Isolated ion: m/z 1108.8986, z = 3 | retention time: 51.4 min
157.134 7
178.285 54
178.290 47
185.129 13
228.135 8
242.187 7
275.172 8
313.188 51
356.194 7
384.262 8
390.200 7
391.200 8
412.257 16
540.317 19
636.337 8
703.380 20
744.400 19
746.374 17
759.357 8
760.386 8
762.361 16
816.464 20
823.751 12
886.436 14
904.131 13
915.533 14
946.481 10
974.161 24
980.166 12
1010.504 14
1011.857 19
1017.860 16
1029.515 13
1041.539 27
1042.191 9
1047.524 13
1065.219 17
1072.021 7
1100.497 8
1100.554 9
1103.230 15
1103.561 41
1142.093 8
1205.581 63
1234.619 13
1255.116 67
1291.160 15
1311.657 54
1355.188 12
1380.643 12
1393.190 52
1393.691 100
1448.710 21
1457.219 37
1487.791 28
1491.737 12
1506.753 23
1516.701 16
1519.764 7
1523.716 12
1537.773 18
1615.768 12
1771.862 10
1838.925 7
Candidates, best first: {"IAQVQYLVD(-h2o)GLEEIGVVC(cam)QQAGGHAAFVDAGK": "75%", "IAQVQYLVDGLE(-h2o)EIGVVC(cam)QQAGGHAAFVDAGK": "5%", "IAQVQYLVDGLEE(-h2o)IGVVC(cam)QQAGGHAAFVDAGK": "5%"}
Protein: Tryptophanase (tnaA, Q8XB34)
Location: 335-366
Observed mass: 3323.674 Da
Peak annotations (best match): 1393.691 y27++ iso1, 1255.116 y25++, 1205.581 y24++, 1311.657 y26++, 1393.190 y27++, 313.188 b3, 1103.561 p-NH3+++ iso1, 1457.219 y28++, 1506.753 y29++, 1448.710 y28-NH3++, 703.380 b6, 816.464 b7, 540.317 b5, 1516.701 y15, 412.257 b4, 1103.230 p-NH3+++, 915.533 b8, 886.436 y18++, 1047.524 y30+++, 185.129 b2, 1029.515 y11, 1615.768 y16, 1771.862 y18, 1100.554 y12, 275.172 y3, 391.200 int VQY, 636.337 y6, 228.135 int QV, 384.262 a4, 356.194 int QVQ, 157.134 a2, 390.200 y4, 1072.021 y21++

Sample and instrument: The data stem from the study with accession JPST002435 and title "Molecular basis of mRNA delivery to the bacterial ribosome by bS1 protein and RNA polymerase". The sample analysed here came from Escherichia coli. Sample conditions: fraction: peptide SEC fraction 6. Digestion enzyme: trypsin. Fragmentation by HCD; spectra measured on Orbitrap Fusion Lumos.